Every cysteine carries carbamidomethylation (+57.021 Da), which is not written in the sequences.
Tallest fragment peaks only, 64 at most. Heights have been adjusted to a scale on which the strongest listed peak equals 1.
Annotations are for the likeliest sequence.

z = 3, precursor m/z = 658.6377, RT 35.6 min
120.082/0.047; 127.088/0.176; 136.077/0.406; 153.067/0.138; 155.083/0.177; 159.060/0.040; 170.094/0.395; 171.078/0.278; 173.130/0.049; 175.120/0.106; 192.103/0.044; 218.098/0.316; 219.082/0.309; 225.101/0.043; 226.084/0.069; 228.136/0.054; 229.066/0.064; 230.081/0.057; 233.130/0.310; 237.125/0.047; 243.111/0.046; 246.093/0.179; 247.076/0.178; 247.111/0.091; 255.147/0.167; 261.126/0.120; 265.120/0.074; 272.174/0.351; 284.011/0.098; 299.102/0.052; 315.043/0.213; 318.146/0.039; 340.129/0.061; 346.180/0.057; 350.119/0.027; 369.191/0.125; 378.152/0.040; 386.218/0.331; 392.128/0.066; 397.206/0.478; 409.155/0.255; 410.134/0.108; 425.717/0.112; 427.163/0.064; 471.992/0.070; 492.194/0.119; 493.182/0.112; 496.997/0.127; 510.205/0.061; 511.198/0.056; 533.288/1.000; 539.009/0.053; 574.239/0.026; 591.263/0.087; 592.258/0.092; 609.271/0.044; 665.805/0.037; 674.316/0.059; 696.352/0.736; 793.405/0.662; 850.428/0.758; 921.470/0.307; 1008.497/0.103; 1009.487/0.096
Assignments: y1 +R (175.120), y2 +P (272.174), y3 +N (386.218), y4 +F (533.288), y5 +Y (696.352), y6 +P (793.405), y6++ (397.206), y7 +G (850.428), y7++ (425.717), y8 +A (921.470), y9 +S (1008.497), b2 +NM (246.093), b3 +Y (409.155), b4 +T (510.205), b5 +V (609.271), y2-NH3 (255.147), y3-NH3 (369.191), y12-H2O++ (674.316), b2-NH3 (229.066), b3-NH3 (392.128), b4-H2O (492.194), b4-NH3 (493.182), b5-H2O (591.263), a2 (218.098), GP-CO internal (127.088), GP internal (155.083), VQ internal (228.136), N[+0.9840]N internal (230.081), PY-CO internal (233.130), YT-CO internal (237.125), YT-H2O internal (247.111), PY internal (261.126), YT internal (265.120), GPY internal (318.146), imm F (120.082), imm Y (136.077)
Leading candidate: NMYTVQN[+0.9840]NSAGPYFNPR 40%; or NMYTVQ[+0.9840]NNSAGPYFNPR 30%; or NMYTVQNN[+0.9840]SAGPYFNPR 25%
Positional isomers that this scan does not fully resolve.
From protein: Zinc finger matrin-type protein 3 (ZMAT3, Q9HA38)
Protein positions: 211-227
Measured neutral mass: 1972.891 Da

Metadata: This sample is of Homo sapiens origin. Peptides were produced with trypsin as the protease. The technique used to fragment the peptides was HCD.